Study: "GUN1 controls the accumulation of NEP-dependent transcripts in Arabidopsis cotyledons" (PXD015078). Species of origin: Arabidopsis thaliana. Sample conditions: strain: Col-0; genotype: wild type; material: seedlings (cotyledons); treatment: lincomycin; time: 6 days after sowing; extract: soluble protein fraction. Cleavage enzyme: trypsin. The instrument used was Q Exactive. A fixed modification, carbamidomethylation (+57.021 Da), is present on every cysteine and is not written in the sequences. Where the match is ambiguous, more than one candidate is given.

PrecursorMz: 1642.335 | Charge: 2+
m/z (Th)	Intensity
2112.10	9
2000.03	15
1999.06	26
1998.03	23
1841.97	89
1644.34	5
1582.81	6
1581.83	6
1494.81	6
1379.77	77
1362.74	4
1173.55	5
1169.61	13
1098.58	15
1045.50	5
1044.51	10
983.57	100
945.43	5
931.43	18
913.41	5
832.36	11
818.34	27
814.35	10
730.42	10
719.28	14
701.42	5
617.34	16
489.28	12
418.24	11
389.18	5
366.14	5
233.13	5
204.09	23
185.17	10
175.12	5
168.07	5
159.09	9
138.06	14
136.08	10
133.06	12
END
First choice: VLDACGSDIIELGVPYSDPLADGPVIQAAATR
Est. probability: 99%
Molecular formula: C143H231N37O49S; Calculated monoisotopic mass: 3282.6442 Da; Explained intensity: 71%; Precursor neutral mass: 3282.655 Da
Fragment annotation:
- imm(Y), 136.08
- y1, 175.12
- a2, 185.17
- y4, 418.24
- y5, 489.28
- y6, 617.34
- y7, 730.42
- b8, 818.34
- b9-H2O, 913.41
- b9, 931.43
- y10, 983.57
- b10, 1044.51
- y11, 1098.58
- y12, 1169.61
- b11, 1173.55
- y14-NH3, 1362.74
- y14, 1379.77
- y15, 1494.81
- y16, 1581.83
- y18, 1841.97
- y20, 1998.03